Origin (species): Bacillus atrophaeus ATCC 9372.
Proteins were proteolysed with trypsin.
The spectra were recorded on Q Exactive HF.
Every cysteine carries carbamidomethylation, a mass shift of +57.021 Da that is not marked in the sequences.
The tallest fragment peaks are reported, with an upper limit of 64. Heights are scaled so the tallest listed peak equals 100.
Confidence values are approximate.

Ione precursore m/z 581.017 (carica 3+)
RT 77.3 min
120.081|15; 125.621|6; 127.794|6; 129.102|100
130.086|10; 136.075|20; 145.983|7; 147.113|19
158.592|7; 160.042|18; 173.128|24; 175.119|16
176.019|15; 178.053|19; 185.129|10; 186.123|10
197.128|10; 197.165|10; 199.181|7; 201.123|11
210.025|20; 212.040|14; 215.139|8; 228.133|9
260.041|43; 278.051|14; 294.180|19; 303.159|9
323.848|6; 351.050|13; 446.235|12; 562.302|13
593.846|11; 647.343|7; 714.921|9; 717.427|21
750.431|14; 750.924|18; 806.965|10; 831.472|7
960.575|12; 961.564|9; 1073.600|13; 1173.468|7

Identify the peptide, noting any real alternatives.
{"KIALELGGKNPNIVFK": "high, 99%"}

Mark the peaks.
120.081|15 [F immonium]; 125.621|6 [unassigned]; 127.794|6 [unassigned]; 129.102|100 [y1-H2O]
130.086|10 [y1-NH3]; 136.075|20 [unassigned]; 145.983|7 [unassigned]; 147.113|19 [y1]
158.592|7 [unassigned]; 160.042|18 [unassigned]; 173.128|24 [unassigned]; 175.119|16 [unassigned]
176.019|15 [unassigned]; 178.053|19 [unassigned]; 185.129|10 [unassigned]; 186.123|10 [unassigned]
197.128|10 [y3²⁺]; 197.165|10 [unassigned]; 199.181|7 [unassigned]; 201.123|11 [unassigned]
210.025|20 [unassigned]; 212.040|14 [unassigned]; 215.139|8 [unassigned]; 228.133|9 [int(LGG)]
260.041|43 [unassigned]; 278.051|14 [unassigned]; 294.180|19 [y2]; 303.159|9 [unassigned]
323.848|6 [unassigned]; 351.050|13 [unassigned]; 446.235|12 [unassigned]; 562.302|13 [unassigned]
593.846|11 [y11²⁺]; 647.343|7 [unassigned]; 714.921|9 [y13²⁺]; 717.427|21 [y6]
750.431|14 [y14²⁺]; 750.924|18 [unassigned]; 806.965|10 [y15²⁺]; 831.472|7 [y7]
960.575|12 [unassigned]; 961.564|9 [unassigned]; 1073.600|13 [y10]; 1173.468|7 [unassigned]

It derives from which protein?
Betaine-aldehyde dehydrogenase (BATR1942_13345, A0ABM5M0A5), residues 245 to 260.

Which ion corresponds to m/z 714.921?
The ion y13²⁺ accounts for m/z 714.921: the last 13 residues (LELGGKNPNIVFK), charge 2+.

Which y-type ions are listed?
y1, y2, y3, y6, y7, y10, y11, y13, y14 and y15.

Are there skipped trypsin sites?
No cut occurred after K1 and K9, so the count is 2.